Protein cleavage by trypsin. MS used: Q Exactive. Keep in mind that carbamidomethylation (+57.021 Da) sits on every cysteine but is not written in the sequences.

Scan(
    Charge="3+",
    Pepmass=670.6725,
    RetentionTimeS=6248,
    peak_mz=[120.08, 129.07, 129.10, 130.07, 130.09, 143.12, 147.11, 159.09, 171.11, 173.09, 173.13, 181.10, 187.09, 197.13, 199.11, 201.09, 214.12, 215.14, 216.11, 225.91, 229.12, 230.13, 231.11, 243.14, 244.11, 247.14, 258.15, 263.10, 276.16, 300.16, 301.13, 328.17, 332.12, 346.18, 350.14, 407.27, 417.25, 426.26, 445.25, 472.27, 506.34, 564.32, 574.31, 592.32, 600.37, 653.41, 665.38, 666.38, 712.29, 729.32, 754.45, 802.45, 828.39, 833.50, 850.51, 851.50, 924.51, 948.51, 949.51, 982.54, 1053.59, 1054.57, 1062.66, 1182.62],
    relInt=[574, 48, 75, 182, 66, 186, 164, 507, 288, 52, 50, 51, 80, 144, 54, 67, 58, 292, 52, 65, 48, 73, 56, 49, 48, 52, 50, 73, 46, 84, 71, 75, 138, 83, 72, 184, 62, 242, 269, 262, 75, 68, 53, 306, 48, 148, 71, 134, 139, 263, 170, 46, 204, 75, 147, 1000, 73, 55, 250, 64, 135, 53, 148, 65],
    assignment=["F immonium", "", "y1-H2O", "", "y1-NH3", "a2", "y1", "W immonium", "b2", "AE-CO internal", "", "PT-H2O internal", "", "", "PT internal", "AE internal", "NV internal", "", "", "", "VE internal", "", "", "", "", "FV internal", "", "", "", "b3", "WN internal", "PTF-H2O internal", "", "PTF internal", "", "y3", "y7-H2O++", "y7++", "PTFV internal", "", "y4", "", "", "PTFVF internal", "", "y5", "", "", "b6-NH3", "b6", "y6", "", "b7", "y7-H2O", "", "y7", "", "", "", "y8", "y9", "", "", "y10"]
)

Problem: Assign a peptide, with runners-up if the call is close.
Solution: VAEEWNVEAMPTFVFIK
Probability correct: 0.99

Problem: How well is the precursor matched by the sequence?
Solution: Calculation gives m/z 670.6729, hence an error of -0.6 ppm.

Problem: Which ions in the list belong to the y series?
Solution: y1, y3, y4, y5, y6, y7, y8, y9 and y10.

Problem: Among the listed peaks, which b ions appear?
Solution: b2, b3, b6 and b7.